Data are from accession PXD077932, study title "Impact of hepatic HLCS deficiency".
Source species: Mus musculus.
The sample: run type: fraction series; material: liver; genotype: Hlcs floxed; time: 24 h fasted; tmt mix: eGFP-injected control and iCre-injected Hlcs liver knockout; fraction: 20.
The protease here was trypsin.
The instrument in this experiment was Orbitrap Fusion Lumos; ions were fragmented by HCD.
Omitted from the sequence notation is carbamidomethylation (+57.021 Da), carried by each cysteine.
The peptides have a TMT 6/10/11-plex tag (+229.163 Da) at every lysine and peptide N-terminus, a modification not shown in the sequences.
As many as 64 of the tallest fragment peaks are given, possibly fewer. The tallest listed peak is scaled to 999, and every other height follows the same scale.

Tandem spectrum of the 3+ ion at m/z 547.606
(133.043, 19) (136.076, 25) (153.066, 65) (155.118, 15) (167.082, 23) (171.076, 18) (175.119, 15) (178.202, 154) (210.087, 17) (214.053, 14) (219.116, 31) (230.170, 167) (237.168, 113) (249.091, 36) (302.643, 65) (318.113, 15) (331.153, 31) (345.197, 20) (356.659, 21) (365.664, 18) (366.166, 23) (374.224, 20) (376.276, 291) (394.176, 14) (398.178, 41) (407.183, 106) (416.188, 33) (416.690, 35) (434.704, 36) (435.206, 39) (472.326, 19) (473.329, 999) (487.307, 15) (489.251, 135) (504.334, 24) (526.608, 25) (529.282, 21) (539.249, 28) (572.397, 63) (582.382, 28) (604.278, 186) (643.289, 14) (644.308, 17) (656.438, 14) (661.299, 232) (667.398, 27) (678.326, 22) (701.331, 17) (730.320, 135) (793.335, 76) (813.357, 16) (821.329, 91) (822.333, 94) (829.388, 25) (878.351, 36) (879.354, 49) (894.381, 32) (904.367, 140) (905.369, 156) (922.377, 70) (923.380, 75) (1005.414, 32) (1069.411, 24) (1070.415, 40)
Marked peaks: 473.33: y(2), 376.28: y(1), 661.30: b(5), 604.28: b(4), 230.17: tag ion, 905.37: b(7)-H2O 13C, 904.37: b(7)-H2O, 489.25: b(3), 237.17: y(2) 2+, 822.33: b(6) 13C, 821.33: b(6), 793.34: a(6), 923.38: b(7) 13C, 922.38: b(7), 572.40: y(3), 249.09: int(TM(ox)), 1005.41: b(8)-CH4SO, 894.38: a(7), 1069.41: b(8), 374.22: b(2), 133.04: C(cam) immonium, 643.29: b(5)-H2O
Suggested sequence: GSDDGCTM(ox)VPK
Reliability: 99%
Modifications: oxidation on M8 | Molecular formula: C61[13C]8H115N15[15N]2O24S2 | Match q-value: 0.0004 | Source protein: Sphingomyelin phosphodiesterase 2 (Smpd2, O70572) | Position in protein: 209-219 | Species: Mus musculus | Order taken from the database: G1-S2